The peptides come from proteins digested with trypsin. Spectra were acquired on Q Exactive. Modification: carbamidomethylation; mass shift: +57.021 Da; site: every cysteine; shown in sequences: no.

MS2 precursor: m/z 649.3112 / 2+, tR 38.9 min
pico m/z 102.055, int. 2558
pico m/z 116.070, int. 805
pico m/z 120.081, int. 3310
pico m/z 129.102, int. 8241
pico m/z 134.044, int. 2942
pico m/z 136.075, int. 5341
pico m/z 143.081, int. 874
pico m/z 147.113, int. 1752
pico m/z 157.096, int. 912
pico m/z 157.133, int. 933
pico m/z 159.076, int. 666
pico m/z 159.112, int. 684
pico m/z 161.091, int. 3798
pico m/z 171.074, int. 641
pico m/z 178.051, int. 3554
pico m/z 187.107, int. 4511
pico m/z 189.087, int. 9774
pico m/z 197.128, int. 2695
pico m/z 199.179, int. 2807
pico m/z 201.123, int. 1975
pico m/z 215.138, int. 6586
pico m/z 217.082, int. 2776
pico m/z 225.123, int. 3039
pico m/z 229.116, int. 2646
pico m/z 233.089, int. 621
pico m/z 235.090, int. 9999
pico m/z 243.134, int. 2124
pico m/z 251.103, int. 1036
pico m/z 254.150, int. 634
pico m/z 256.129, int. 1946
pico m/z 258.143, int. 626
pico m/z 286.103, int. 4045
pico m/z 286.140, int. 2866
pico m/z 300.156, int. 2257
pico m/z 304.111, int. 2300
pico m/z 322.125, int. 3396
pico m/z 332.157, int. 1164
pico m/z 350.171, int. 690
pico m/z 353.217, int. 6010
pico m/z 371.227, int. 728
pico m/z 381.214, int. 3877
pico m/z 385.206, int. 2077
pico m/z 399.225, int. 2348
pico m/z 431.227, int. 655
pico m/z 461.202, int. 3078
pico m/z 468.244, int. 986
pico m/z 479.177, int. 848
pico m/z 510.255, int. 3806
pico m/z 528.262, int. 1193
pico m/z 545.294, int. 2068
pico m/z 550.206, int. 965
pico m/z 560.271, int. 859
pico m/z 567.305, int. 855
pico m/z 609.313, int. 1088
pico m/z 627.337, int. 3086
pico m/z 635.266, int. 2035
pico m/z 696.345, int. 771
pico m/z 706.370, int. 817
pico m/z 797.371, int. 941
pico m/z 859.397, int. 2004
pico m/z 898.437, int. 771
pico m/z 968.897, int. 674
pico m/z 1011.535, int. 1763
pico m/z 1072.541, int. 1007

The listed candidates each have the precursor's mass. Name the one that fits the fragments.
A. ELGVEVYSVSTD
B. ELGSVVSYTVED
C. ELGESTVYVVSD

The answer is A. Matched fragment ions of the b and y series: 8 for A, 3 for B and 3 for C.

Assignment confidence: 99%
Identified fragments: 102.055 a1+ | 134.044 y1+ | 136.075 imm(Y) | 215.138 a2+ | 217.082 y2-H2O+ | 225.123 b2-H2O+ | 235.090 y2+ | 243.134 b2+ | 286.140 int GVE | 300.156 b3+ | 304.111 y3-H2O+ | 322.125 y3+ | 350.171 int VYS | 371.227 a4+ | 381.214 b4-H2O+ | 385.206 int GVEV | 399.225 b4+ | 510.255 b5-H2O+ | 528.262 b5+ | 609.313 b6-H2O+ | 627.337 b6+